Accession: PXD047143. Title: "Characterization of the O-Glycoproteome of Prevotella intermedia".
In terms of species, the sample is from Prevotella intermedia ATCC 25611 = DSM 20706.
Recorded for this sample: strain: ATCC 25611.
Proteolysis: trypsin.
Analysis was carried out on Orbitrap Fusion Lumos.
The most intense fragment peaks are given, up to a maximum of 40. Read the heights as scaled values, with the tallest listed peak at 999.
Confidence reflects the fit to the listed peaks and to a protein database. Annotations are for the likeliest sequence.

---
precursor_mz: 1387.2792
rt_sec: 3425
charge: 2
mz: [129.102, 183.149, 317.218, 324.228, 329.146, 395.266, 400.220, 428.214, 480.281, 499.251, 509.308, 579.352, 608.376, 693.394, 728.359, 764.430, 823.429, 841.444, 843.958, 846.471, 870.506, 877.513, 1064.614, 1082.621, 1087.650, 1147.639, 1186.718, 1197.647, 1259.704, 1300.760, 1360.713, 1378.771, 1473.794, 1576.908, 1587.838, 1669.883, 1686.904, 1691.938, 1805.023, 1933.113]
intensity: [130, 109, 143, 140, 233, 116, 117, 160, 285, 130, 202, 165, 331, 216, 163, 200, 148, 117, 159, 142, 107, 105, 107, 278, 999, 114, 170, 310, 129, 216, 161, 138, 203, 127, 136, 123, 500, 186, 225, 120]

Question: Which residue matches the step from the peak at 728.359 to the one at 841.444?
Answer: Here the gap is 113.085, a match for leucine or isoleucine (L/I) with its residue mass of 113.084.

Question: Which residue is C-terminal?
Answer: Lysine, symbol K.

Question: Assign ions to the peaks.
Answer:
  317.218 y3
  480.281 y4
  579.352 y5
  693.394 y6
  764.430 y7
  877.513 y8
  1087.650 y10
  1186.718 y11
  1300.760 y12
  1576.908 y14
  1691.938 y15
  846.471 y15++
  1805.023 y16
  1933.113 y17
  329.146 b4
  428.214 b5
  499.251 b6
  728.359 b8
  841.444 b9
  1082.621 b11
  1197.647 b12
  1360.713 b13
  1473.794 b14
  1587.838 b15
  1686.904 b16
  843.958 b16++
  1147.639 b22++
  129.102 y1-H2O
  823.429 b9-H2O
  1064.614 b11-H2O
  1669.883 b16-NH3
  400.220 a5
  1378.771 precursor-NH3++
  324.228 internal-PIL
  395.266 internal-PILA
  509.308 internal-PILAN
  608.376 internal-PILANV

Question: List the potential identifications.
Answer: GGVDVAQTLKLDYINVPILANVYVAK, very high, 99%

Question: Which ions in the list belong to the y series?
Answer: y3, y4, y5, y6, y7, y8, y10, y11, y12, y14, y15, y16 and y17.

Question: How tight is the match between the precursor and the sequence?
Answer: The calculated m/z equals 1387.2786; accordingly, the error equals +0.5 ppm.

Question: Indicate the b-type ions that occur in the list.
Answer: b4, b5, b6, b8, b9, b11, b12, b13, b14, b15, b16 and b22.